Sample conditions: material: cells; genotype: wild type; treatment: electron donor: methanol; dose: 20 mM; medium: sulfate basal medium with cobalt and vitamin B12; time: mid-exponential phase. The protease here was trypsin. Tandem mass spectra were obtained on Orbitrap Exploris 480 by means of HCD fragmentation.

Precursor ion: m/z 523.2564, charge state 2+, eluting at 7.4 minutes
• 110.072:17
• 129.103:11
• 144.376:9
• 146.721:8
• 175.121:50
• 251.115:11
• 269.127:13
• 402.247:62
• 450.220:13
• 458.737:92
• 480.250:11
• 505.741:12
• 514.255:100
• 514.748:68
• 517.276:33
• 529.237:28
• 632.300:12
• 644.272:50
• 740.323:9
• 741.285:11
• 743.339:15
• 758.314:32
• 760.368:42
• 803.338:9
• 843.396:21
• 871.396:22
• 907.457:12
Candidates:
1) ERQDDNLR [secure]
Modified residues: none
Theoretical neutral mass: 1044.4948 Da
Precursor mass error: +3.3 ppm
Share of listed intensity explained: 86%
Protein match: RNA-binding protein KhpB (khpB, A0A4P6HI69)
Neutral mass: 1044.498 Da
Order not shown by the fragments: none
Fragment ions:
y1: 175.121
b2-NH3: 269.127
y3: 402.247
y7-NH3++: 450.220
y7++: 458.737
prec-H2O++: 514.255
prec-NH3++: 514.748
y4: 517.276
b4: 529.237
y5: 632.300
b5: 644.272
b6-NH3: 741.285
y6-NH3: 743.339
b6: 758.314
y6: 760.368
a7: 843.396
b7: 871.396